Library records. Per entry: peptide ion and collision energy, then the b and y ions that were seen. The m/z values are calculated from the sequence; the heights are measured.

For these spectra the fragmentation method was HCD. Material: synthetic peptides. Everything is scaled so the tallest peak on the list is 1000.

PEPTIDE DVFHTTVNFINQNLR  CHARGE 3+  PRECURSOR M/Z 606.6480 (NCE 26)
644.347 1000 (y5)
914.437 380 (b8)
1061.505 367 (b9)
757.432 238 (y6)
530.305 125 (y4)
531.256 115 (b9^2+)
457.722 90 (b8^2+)
800.394 85 (b7)
402.246 74 (y3)
904.500 67 (y7)
379.219 60 (y6^2+)
701.325 55 (b6)
1018.543 46 (y8)
175.119 41 (y1)
215.103 35 (b2)
600.278 34 (b5)
322.677 33 (y5^2+)
265.656 21 (y4^2+)
1174.589 20 (b10)
288.203 17 (y2)

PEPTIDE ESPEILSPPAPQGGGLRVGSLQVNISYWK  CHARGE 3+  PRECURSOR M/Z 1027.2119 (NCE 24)
1162.629 1000 (y22^2+)
1206.145 468 (y23^2+)
1262.687 224 (y24^2+)
756.377 189 (b7)
556.261 141 (b5)
669.345 133 (b6)
775.428 103 (y13^2+)
1030.058 77 (y19^2+)
1114.103 70 (y21^2+)
443.177 65 (b4)
1037.542 33 (y8)
1319.229 32 (y25^2+)
1065.576 16 (y20^2+)
314.135 15 (b3)
893.478 14 (b18^2+)
333.192 13 (y2)
583.287 13 (y4)
810.414 12 (y6)

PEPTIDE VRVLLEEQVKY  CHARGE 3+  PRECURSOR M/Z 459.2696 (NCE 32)
468.329 1000 (b4)
581.413 575 (b5)
310.176 485 (y2)
710.456 335 (b6)
182.081 272 (y1)
355.245 239 (b3)
666.346 154 (y5)
409.245 151 (y3)
256.177 104 (b2)
795.388 96 (y6)
537.303 95 (y4)
839.499 83 (b7)
967.557 68 (b8)
1066.625 26 (b9)
234.668 25 (b4^2+)
269.155 13 (y4^2+)

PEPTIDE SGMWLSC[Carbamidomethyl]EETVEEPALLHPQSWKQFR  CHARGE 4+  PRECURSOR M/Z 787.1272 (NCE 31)
804.444 1000 (y13^2+)
933.487 529 (y15^2+)
1076.564 462 (y8)
868.965 250 (y14^2+)
536.632 236 (y13^3+)
462.181 184 (b4)
575.265 159 (b5)
983.021 143 (y16^2+)
538.785 136 (y8^2+)
607.315 135 (y9^2+)
1033.545 135 (y17^2+)
1213.623 126 (y9)
720.399 88 (y11^2+)
663.857 82 (y10^2+)
755.917 81 (y12^2+)
276.101 78 (b3)
1098.066 71 (y18^2+)
1181.460 50 (b10)
1080.412 48 (b9)
175.119 47 (y1)
1326.707 42 (y10)
1162.587 36 (y19^2+)
851.452 34 (y6)
662.297 33 (b6)
979.511 31 (y7)
951.370 30 (b8)
450.246 28 (y3)
764.420 24 (y5)
145.061 18 (b2)
578.341 16 (y4)
480.602 15 (y11^3+)

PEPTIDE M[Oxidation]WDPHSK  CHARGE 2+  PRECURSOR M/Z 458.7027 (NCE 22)
468.257 1000 (y4)
583.283 425 (y5)
449.149 405 (b3)
334.122 324 (b2)
234.145 195 (y2)
769.363 185 (y6)
147.113 108 (y1)
683.261 94 (b5)
371.204 79 (y3)
770.293 35 (b6)
385.650 9 (b6^2+)
342.134 9 (b5^2+)
546.202 9 (b4)
234.632 8 (y4^2+)

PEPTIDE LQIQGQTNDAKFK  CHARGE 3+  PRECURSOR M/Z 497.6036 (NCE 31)
242.150 1000 (b2)
1008.511 575 (y9)
625.330 373 (y11^2+)
823.431 280 (y7)
294.181 233 (y2)
722.383 204 (y6)
504.759 188 (y9^2+)
568.788 186 (y10^2+)
608.340 172 (y5)
493.313 166 (y4)
147.113 124 (y1)
355.234 85 (b3)
422.276 85 (y3)
1136.569 53 (y10)
689.360 51 (y12^2+)
412.219 47 (y7^2+)
951.489 43 (y8)
540.314 39 (b5)
247.160 33 (y4^2+)
672.849 31 (b12^2+)
483.293 31 (b4)
599.315 31 (b11^2+)
361.695 26 (y6^2+)
668.373 11 (b6)
476.248 9 (y8^2+)

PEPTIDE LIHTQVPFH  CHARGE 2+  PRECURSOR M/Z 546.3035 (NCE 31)
156.077 1000 (y1)
433.219 979 (y7^2+)
400.198 626 (y3)
728.373 335 (y6)
364.234 304 (b3)
692.409 225 (b6)
865.432 198 (y7)
489.761 120 (y8^2+)
499.266 116 (y4)
593.341 111 (b5)
303.145 84 (y2)
936.530 67 (b8)
465.282 57 (b4)
627.325 51 (y5)
227.175 50 (b2)
314.166 21 (y5^2+)

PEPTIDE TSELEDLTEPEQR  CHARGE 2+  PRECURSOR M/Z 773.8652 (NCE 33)
529.273 1000 (y4)
759.363 574 (y6)
175.119 454 (y1)
987.474 442 (y8)
318.130 405 (b3)
1116.517 393 (y9)
872.447 364 (y7)
658.315 306 (y5)
189.087 224 (b2)
303.178 214 (y2)
1229.601 182 (y10)
431.214 137 (b4)
1018.458 81 (b9)
560.256 59 (b5)
432.220 54 (y3)

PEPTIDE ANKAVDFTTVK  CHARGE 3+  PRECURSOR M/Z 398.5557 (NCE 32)
147.113 1000 (y1)
448.277 653 (y4)
246.181 552 (y2)
347.229 510 (y3)
385.219 429 (b4)
599.315 240 (b6)
314.182 236 (b3)
595.345 230 (y5)
710.372 148 (y6)
484.288 136 (b5)
186.087 131 (b2)
880.477 106 (y8)
809.440 74 (y7)
504.790 42 (y9^2+)
746.383 29 (b7)